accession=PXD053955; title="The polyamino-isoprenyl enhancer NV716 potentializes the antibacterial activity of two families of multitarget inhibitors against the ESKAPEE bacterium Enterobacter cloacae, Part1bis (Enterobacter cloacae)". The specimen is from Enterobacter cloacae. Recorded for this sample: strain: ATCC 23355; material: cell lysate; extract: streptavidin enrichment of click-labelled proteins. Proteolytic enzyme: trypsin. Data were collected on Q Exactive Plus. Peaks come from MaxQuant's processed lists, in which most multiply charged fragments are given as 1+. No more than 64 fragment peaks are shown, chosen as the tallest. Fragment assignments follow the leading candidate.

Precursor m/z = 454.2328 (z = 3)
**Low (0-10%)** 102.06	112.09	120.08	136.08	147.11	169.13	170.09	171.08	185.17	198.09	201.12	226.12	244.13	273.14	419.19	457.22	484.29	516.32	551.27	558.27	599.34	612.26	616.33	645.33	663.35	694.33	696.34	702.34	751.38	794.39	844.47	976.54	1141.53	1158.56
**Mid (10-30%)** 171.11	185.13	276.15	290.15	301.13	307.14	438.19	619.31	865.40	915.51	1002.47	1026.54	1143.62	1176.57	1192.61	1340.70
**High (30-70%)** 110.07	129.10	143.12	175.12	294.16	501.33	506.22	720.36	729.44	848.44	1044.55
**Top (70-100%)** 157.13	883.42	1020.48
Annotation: 175.12 (y1 +R); 290.15 (y2 +D); 419.19 (y3 +E); 506.22 (y4 +S); 619.31 (y5 +L); 720.36 (y6 +T); 883.42 (y7 +Y); 1020.48 (y8 +H); 1176.57 (y10 +GV); 645.33 (y11^2 +L); 185.13 (b2 +AL); 702.34 (y6-H2O); 865.40 (y7-H2O); 1002.47 (y8-H2O); 551.27 (y9-H2O^2); 1158.56 (y10-H2O); 157.13 (a2); 143.12 (internal LG-CO); 171.11 (internal LG); 201.12 (internal LS); 273.14 (internal HY-CO); 294.16 (internal GVH); 301.13 (internal HY); 457.22 (internal GVHY); 102.06 (imm(E)); 110.07 (imm(H)); 112.09 (imm(R-NH3)); 136.08 (imm(Y))
Peptide: ALGVHYTLSEDR, probability 0.99
Modified residues: none
Calculated mass: 1359.6783 Da
Error: -1.3 ppm
Share of listed intensity explained: 60%
Backbone bonds with an ion: 10 of 11
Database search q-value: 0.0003
Protein match: 3-phosphoshikimate 1-carboxyvinyltransferase (aroA, A0A7H8UJN9)
Position in protein: 59-70
Stretches of unproven order: G3-V4